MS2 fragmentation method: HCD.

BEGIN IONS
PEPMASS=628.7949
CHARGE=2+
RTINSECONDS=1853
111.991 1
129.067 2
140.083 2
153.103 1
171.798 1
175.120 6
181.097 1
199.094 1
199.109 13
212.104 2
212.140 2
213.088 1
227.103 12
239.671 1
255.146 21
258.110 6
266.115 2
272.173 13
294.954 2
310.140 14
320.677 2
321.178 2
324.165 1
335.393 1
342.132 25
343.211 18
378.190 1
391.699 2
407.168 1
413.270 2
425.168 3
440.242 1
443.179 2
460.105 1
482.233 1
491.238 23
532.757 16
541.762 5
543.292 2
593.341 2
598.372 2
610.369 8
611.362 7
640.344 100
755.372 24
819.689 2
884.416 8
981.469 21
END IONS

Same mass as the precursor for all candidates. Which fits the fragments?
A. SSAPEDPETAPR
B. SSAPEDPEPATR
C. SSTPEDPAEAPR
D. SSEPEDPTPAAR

C, which is SSTPEDPAEAPR. Matched b and y fragment ions: 4 for A, 2 for B, 12 for C and 2 for D.

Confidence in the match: high, 99%
What each peak is: y1 = 175.120, TP-H2O internal = 181.097, TP internal = 199.109, DP internal = 213.088, PE internal = 227.103, y2-NH3 = 255.146, b3-H2O = 258.110, y2 = 272.173, y6²⁺ = 320.677, PED internal = 342.132, y3 = 343.211, y7²⁺ = 378.190, TPED internal = 443.179, y9-H2O²⁺ = 482.233, y9²⁺ = 491.238, y10-H2O²⁺ = 532.757, y10²⁺ = 541.762, y5 = 543.292, y6 = 640.344, y7 = 755.372, y8 = 884.416, y9 = 981.469